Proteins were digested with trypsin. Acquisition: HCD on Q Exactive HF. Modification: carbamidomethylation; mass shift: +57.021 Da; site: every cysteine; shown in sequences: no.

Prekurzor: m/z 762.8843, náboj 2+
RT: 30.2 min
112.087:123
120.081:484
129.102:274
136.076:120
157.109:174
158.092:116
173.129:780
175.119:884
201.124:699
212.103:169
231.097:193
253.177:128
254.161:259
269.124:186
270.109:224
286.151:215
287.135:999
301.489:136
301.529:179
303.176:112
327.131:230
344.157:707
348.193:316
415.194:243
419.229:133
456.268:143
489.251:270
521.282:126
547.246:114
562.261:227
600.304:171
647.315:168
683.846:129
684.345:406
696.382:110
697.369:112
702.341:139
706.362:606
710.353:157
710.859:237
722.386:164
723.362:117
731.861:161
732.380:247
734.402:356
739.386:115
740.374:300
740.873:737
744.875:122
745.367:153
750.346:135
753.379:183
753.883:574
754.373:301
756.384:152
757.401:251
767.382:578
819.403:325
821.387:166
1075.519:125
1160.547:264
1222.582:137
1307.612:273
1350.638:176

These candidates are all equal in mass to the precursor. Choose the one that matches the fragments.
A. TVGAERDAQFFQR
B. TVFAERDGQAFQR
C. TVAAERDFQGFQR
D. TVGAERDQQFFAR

Selected: B, TVFAERDGQAFQR. Number of matched b and y ions: 6 for A, 13 for B, 6 for C and 3 for D.

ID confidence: 0.99
Ions assigned: immonium R-17 at 112.087, immonium F at 120.081, y1-18 at 157.109, y1-17 at 158.092, a2 at 173.129, y1 at 175.119, b2 at 201.124, y2-17 at 286.151, y2 at 303.176, b3 at 348.193, b4 at 419.229, y8^2 at 489.251, y4 at 521.282, y6 at 706.362, precursor-18^2 at 753.883, precursor-17^2 at 754.373, b7 at 819.403, y7 at 821.387, b10 at 1075.519, y10-17 at 1160.547, b11 at 1222.582, y11-17 at 1307.612, b12 at 1350.638